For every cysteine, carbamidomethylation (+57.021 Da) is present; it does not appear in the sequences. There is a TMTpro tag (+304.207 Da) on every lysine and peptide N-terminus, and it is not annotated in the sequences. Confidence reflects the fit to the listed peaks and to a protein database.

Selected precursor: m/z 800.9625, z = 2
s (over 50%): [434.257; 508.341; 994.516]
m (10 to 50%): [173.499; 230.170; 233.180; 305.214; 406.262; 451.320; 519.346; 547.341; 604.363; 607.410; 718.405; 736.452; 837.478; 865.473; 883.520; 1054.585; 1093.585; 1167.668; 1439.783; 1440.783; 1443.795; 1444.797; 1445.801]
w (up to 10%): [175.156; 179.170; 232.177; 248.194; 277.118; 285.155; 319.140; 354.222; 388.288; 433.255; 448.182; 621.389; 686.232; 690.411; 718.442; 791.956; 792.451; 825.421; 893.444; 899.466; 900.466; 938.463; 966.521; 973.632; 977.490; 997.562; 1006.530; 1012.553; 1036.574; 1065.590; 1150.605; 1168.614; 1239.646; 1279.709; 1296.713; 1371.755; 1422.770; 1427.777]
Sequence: EIGNFEVGK, 0.99
Modifications: only the fixed ones; Molecular formula: C60[13C]14H119N13[15N]4O21; Mass error: -0.8 ppm; Share of listed intensity explained: 71%; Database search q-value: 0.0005; From protein: Guanine deaminase (Gda, Q9WTT6); Taxon: Rattus norvegicus
Annotated peaks: 277.118 internal FE | 285.155 internal IGN | 305.214 cleaved tag | 319.140 internal GNF | 406.262 a1 | 433.255 y5-H2O++ | 434.257 b1 | 448.182 internal GNFE | 451.320 y1 | 508.341 y2 | 519.346 a2 | 547.341 b2 | 604.363 b3 | 607.410 y3 | 690.411 a4 | 718.405 b4 | 718.442 y4-H2O | 736.452 y4 | 791.956 precursor-H2O++ | 792.451 precursor-NH3++ | 837.478 a5 | 865.473 b5 | 883.520 y5 | 966.521 a6 | 977.490 b6-NH3 | 994.516 b6 | 997.562 y6 | 1036.574 y7-H2O | 1054.585 y7 | 1065.590 a7 | 1093.585 b7 | 1150.605 b8 | 1167.668 y8

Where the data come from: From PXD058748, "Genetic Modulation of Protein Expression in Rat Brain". Organism: Rattus norvegicus. The sample: material: whole brain. Digestion: trypsin. Peptides were fragmented with HCD and the spectra were recorded on Orbitrap Fusion.